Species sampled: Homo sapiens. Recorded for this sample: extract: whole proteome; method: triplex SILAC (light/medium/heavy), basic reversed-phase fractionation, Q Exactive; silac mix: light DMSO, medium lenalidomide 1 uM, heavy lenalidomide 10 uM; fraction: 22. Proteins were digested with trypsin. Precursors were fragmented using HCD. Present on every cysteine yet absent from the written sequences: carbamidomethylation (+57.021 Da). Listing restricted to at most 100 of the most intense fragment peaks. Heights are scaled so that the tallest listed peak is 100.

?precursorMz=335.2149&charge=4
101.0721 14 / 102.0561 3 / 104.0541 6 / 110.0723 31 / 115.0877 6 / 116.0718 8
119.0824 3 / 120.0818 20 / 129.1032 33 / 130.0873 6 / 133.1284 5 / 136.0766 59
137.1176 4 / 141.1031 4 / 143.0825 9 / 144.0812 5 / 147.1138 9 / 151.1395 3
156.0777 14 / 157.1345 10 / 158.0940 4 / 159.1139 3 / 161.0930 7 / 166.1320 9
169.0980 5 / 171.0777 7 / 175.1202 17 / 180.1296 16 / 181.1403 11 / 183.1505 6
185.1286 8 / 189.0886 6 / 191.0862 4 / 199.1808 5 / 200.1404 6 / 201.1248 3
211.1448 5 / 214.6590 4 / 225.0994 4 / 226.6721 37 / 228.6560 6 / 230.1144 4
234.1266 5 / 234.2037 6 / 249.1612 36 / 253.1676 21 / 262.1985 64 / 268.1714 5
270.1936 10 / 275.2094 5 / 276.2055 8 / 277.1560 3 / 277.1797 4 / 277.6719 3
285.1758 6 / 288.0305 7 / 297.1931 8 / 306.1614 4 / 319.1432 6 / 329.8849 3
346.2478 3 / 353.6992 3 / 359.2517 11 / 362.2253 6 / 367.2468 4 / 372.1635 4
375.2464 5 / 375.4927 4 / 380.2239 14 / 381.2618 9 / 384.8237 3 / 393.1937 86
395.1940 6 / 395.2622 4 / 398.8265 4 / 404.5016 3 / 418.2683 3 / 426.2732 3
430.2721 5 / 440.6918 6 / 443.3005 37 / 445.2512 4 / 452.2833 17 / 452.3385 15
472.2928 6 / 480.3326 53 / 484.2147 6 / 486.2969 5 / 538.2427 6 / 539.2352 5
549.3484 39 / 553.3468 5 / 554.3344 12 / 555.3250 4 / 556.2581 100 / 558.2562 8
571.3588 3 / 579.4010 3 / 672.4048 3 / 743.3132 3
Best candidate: LRPLVSTQPAKK
Conf.: 0.99
PTMs: none
Formula: C60H108N18O16
Theoretical neutral mass: 1336.8191 Da
Share of listed intensity explained: 24%
Protein: Transcription factor IIIB 90 kDa subunit (BRF1, Q92994)
Taxon: Homo sapiens
What each peak is: 147.1138: y1+; 275.2094: y2+; 346.2478: y3+; 443.3005: y4+; 571.3588: y5+; 672.4048: y6+; 380.2239: y7++; 486.2969: y9++; 270.1936: b2+; 367.2468: b3+; 480.3326: b4+; 579.4010: b5+; 129.1032: y1-H2O+; 130.0873: y1-NH3+; 426.2732: y4-NH3+; 554.3344: y5-NH3+; 277.6719: y5-NH3++; 253.1676: b2-NH3+; 175.1202: b3-H2O++; 452.3385: a4+; 101.0721: imm. Q